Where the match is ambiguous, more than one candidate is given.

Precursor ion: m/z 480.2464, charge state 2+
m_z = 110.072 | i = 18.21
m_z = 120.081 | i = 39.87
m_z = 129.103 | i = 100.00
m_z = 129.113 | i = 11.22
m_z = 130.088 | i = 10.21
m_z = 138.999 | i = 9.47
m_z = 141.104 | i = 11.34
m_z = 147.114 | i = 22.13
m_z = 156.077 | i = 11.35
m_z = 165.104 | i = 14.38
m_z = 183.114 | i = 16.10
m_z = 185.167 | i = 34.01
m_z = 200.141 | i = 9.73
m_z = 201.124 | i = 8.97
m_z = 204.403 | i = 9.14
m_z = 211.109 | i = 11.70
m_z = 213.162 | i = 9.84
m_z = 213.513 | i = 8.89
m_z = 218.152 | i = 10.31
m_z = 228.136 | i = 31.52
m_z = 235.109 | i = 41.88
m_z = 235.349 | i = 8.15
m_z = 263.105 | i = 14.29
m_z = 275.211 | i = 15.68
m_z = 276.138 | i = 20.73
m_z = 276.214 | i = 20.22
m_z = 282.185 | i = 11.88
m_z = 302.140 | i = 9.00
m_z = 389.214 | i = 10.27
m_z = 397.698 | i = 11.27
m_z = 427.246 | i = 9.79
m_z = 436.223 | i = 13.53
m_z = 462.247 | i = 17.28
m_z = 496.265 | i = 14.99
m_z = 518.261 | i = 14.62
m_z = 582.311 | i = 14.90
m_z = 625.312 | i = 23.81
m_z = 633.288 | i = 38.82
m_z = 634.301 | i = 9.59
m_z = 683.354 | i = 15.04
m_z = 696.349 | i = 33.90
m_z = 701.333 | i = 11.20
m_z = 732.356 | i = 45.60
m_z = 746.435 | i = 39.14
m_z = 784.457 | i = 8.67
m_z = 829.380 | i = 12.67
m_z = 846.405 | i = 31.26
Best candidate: LNVDENQK
Assignment confidence: 0.99
Modified residues: none | Elemental formula: C39H66N12O16 | Theoretical neutral mass: 958.4720 Da | Mass error: +6.5 ppm | Share of listed intensity explained: 37% | Backbone bonds with an ion: 6 of 7 | Order not shown by the fragments: N6-Q7
Assignments: 129.10 is y1-H2O, 130.09 is y1-NH3, 147.11 is y1, 200.14 is a2, 211.11 is b2-NH3, 228.14 is b2, 389.21 is y3, 518.26 is y4, 633.29 is y5, 732.36 is y6, 829.38 is y7-NH3, 846.41 is y7

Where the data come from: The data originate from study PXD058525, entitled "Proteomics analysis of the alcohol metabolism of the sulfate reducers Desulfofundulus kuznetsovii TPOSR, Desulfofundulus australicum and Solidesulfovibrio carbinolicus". Recorded for this sample: material: cells; genotype: wild type; treatment: electron donor: methanol; dose: 20 mM; medium: sulfate basal medium with cobalt and vitamin B12; time: mid-exponential phase. Proteolysis: trypsin. Spectra were acquired by HCD fragmentation; the instrument was Orbitrap Exploris 480.